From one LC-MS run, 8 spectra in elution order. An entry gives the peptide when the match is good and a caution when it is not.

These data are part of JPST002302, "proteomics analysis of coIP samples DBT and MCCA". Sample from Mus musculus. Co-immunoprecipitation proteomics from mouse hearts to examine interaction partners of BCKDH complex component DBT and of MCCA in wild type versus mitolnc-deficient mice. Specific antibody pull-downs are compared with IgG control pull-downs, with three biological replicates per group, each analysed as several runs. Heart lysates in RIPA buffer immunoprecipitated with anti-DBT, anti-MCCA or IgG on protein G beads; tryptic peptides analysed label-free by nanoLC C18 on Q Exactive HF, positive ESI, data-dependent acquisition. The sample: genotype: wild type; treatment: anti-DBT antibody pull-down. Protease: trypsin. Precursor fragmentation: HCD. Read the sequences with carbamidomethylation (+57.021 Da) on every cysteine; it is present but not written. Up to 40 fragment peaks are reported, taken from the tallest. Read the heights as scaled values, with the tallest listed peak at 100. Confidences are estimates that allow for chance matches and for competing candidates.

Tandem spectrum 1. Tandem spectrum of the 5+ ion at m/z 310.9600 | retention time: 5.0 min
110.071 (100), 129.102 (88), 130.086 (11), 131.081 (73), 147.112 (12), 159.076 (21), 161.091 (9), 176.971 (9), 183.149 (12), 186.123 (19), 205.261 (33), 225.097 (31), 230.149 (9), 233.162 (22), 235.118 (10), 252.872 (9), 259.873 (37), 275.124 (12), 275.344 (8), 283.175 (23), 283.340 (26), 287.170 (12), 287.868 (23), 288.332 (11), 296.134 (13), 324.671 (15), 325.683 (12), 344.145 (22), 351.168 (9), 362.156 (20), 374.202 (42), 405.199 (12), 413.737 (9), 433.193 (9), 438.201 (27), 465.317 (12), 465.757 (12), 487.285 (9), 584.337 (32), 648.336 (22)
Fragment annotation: y1 +K 147.11; y3 +GM(ox) 351.17; y4 +S 438.20; y6 +PL 648.34; y6²⁺ 324.67; y9²⁺ +PGK 465.76; y1-H2O 129.10; y1-NH3 130.09; y2-CH4SO 230.15; y3-CH4SO 287.17; y4-CH4SO 374.20; y5-CH4SO 487.29; y6-CH4SO 584.34; a2 161.09; internal-PGK 283.18; internal-ASH 296.13; internal-SHH-H2O 344.15; internal-SHH 362.16; internal-ASHH 433.19; H immonium 110.07
Suggested sequence: TSASHHPGKPLSGM(ox)K
Reliability: 0.90

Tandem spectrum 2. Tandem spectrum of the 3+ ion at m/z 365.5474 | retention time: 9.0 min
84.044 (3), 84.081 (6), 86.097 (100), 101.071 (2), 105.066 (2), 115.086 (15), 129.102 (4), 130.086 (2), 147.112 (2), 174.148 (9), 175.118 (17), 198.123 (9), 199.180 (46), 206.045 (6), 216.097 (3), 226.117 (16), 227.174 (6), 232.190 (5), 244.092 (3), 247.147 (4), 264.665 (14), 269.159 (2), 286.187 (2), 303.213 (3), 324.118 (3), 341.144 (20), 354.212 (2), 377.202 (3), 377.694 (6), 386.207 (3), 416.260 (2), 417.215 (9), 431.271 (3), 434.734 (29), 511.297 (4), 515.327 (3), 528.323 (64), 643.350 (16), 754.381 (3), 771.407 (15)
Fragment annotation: y1 +R 175.12; y2 +K 303.21; y3 +Q 431.27; y4 +P 528.32; y4²⁺ 264.67; y5 +D 643.35; y6 +Q 771.41; y6²⁺ 386.21; y7²⁺ +P 434.73; b2 +LL 227.17; y2-NH3 286.19; y4-NH3 511.30; y6-NH3 754.38; y6-H2O²⁺ 377.20; y6-NH3²⁺ 377.69; a2 199.18; internal-PQ-CO 198.12; internal-QD-CO 216.10; internal-PQ 226.12; internal-QD 244.09; internal-PQD 341.14; internal-PQK 354.21; Q-NH3 immonium 84.04; K-NH3 immonium 84.08; L/I immonium 86.10; Q immonium 101.07
Suggested sequence: LLPQDPQKR
Reliability: 0.99

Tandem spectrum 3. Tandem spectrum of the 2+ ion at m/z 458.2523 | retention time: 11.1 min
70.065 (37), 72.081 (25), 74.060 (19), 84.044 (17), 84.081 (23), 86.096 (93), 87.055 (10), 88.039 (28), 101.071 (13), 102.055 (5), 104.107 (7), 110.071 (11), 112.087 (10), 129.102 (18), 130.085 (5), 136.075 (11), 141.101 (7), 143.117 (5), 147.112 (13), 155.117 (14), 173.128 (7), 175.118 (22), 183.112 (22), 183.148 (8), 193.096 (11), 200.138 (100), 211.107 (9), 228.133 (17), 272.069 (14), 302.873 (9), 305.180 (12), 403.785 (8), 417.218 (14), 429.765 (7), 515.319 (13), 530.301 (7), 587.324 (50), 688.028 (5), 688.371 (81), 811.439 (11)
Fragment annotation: y1 +R 175.12; y3 +NQ 417.22; y4 +L 530.30; y5 +G 587.32; y6 +T 688.37; b2 +NL 228.13; b2-NH3 211.11; a1 87.06; a2 200.14; T immonium 74.06; Q-NH3 immonium 84.04; L/I immonium 86.10; Q immonium 101.07; R-NH3 immonium 112.09
Suggested sequence: NLTGLNQR
Reliability: 0.99

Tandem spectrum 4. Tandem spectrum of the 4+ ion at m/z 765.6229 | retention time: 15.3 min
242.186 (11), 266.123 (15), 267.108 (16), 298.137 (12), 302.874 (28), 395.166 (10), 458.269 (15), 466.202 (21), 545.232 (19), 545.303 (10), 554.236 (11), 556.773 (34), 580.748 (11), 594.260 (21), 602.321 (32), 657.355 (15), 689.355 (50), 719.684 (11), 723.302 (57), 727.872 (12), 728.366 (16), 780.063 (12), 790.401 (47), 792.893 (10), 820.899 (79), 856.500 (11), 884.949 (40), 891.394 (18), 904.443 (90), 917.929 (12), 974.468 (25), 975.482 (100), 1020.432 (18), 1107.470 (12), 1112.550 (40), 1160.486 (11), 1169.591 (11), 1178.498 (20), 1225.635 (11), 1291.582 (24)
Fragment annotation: y4 458.27; y5 +S 545.30; y6 +G 602.32; y7 +S 689.36; y8 +T 790.40; y9 +N 904.44; y10 +A 975.48; y11 +H 1112.55; y11²⁺ 556.77; y12 +L 1225.64; y15²⁺ +TGA 727.87; y17²⁺ +GE 820.90; y18²⁺ +K 884.95; b4 466.20; b5 +Q 594.26; b6 +E 723.30; b8 +PA 891.39; b9 +E 1020.43; b10 +S 1107.47; b10²⁺ 554.24; b11 +A 1178.50; b12 +L 1291.58; b18²⁺ 917.93; b19²⁺ +L 974.47; b10-H2O²⁺ 545.23; b11-H2O 1160.49; b11-H2O²⁺ 580.75; internal-LK 242.19; internal-HQ 266.12; internal-EH 267.11; internal-EPA 298.14; internal-QEH 395.17
Suggested sequence: AQEHQEPAESALKGETGALHANTSGSPSVR
Reliability: 0.99

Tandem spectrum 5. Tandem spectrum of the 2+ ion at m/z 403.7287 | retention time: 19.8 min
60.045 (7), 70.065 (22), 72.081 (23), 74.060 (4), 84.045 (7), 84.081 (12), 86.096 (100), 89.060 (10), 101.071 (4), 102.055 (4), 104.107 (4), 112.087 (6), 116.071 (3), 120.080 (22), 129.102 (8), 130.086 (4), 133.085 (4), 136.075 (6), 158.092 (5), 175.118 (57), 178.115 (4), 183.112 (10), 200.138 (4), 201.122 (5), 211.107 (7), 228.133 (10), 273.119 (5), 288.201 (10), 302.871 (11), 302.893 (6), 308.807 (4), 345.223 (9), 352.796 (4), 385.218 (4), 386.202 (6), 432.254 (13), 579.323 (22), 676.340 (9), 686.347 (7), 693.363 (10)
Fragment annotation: y1 +R 175.12; y2 +L 288.20; y3 +G 345.22; y4 +S 432.25; y5 +F 579.32; y6 +N 693.36; b2 +LN 228.13; y1-NH3 158.09; y6-NH3 676.34; b2-NH3 211.11; a2 200.14; S immonium 60.05; L/I immonium 86.10; R-NH3 immonium 112.09; F immonium 120.08
Suggested sequence: LNFSGLR
Reliability: 0.99

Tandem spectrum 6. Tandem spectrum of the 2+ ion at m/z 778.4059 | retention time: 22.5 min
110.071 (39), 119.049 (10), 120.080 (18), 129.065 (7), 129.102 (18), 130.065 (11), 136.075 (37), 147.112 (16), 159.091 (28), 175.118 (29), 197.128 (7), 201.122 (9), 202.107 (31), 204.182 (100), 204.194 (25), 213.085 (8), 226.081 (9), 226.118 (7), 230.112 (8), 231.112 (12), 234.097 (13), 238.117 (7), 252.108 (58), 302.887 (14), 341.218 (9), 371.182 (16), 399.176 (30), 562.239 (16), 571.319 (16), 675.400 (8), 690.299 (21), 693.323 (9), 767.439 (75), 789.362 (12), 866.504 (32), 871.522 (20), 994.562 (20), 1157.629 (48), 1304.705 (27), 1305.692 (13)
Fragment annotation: y1 +R 175.12; y5 571.32; y7 +PV 767.44; y8 +V 866.50; y9 +Q 994.56; y10 +Y 1157.63; y11 +F 1304.71; b3 +GGH 252.11; b4 +F 399.18; b5 +Y 562.24; b6 +Q 690.30; b7 +V 789.36; b3-H2O 234.10; a4 371.18; internal-VP 197.13; H immonium 110.07; F immonium 120.08; Y immonium 136.08
Suggested sequence: GGHFYQVPVPLADR
Reliability: 0.99

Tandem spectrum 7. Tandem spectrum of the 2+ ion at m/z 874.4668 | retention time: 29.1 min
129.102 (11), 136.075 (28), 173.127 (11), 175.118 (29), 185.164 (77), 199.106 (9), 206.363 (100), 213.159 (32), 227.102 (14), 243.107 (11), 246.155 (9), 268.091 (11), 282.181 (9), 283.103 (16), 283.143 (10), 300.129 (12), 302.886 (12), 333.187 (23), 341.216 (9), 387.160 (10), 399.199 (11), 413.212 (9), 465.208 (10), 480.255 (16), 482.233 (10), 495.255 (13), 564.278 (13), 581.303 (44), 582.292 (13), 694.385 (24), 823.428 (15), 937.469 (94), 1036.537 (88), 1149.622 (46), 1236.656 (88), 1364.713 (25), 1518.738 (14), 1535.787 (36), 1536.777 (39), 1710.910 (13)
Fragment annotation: y1 +R 175.12; y2 +A 246.16; y3 +S 333.19; y4 +F 480.26; y5 +T 581.30; y6 +L 694.39; y7 +E 823.43; y8 +N 937.47; y9 +V 1036.54; y10 +L 1149.62; y11 +S 1236.66; y12 +Q 1364.71; y14 +GN 1535.79; b2 +VI 213.16; y5-NH3 564.28; y14-NH3 1518.74; b5-NH3 495.26; b6-NH3 582.29; a2 185.16; internal-NQ 243.11; internal-GNQ 300.13; internal-GNQS 387.16; internal-IGNQ 413.21
Suggested sequence: VIGNQSLVNELTFSAR
Reliability: 0.99

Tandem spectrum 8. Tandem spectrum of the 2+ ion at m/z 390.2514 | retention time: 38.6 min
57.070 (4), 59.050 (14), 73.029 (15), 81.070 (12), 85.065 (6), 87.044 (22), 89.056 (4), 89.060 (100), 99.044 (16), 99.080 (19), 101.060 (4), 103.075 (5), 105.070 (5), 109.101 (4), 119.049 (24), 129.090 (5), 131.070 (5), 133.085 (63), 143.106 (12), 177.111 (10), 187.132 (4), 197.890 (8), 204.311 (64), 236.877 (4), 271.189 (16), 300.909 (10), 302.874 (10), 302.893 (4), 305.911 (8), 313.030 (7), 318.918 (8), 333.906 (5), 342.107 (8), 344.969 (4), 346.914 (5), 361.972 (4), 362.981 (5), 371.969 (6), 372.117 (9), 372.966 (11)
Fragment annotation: none
Suggested sequence: no confident match